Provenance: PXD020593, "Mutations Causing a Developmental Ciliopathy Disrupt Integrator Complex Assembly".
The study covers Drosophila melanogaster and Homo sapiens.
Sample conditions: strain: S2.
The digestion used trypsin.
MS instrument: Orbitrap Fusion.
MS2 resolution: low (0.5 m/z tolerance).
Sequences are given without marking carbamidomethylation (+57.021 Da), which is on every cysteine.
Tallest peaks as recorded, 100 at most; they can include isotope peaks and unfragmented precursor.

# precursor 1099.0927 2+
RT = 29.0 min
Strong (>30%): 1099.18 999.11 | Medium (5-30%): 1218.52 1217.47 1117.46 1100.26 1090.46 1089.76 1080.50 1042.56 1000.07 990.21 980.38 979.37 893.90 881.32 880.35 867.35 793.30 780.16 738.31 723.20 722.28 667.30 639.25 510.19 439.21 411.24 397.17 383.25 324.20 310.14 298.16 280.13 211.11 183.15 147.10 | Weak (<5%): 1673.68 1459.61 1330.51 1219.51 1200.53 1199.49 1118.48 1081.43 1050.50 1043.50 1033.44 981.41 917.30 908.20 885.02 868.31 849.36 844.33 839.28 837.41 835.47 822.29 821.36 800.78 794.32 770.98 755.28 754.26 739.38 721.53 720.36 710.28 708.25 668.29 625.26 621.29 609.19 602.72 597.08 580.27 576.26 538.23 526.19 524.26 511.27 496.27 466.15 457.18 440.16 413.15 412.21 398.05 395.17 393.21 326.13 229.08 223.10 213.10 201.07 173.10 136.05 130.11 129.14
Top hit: ISPLLDVEIHTVSAPDISYK, 99%
Error: +1.4 ppm
Explained intensity: 58%
Protein's organism: Drosophila melanogaster
Measured neutral mass: 2196.171 Da
Peak identities: {"999.11": "y18^2", "722.28": "y6", "880.35": "y8", "397.17": "y3", "510.19": "y4", "1217.47": "y11", "411.24": "b4", "1080.50": "y10", "1042.56": "y19^2", "793.30": "y7", "980.38": "b9", "867.35": "b8", "310.14": "y2", "780.16": "y14^2", "979.37": "y9", "723.20": "y6 iso1", "298.16": "b3", "893.90": "y16^2", "1117.46": "b10", "147.10": "y1", "639.25": "b6", "383.25": "a4", "881.32": "y8 iso1", "183.15": "b2-18", "280.13": "b3-18", "738.31": "b7", "129.14": "y1-18", "524.26": "b5", "1081.43": "y10 iso1", "625.26": "y5", "1118.48": "b10 iso1", "720.36": "b7-18", "136.05": "imm(Y)", "609.19": "y11^2", "837.41": "y15^2", "868.31": "b8 iso1", "1330.51": "y12", "511.27": "y4 iso1", "201.07": "b2", "981.41": "b9 iso1", "173.10": "a2", "398.05": "y3 iso1", "1673.68": "y15", "794.32": "y7 iso1", "621.29": "b6-18", "1459.61": "y13", "496.27": "a5", "849.36": "b8-18", "710.28": "a7", "393.21": "b4-18", "1199.49": "y11-18", "739.38": "b7 iso1", "839.28": "a8", "412.21": "b4 iso1"}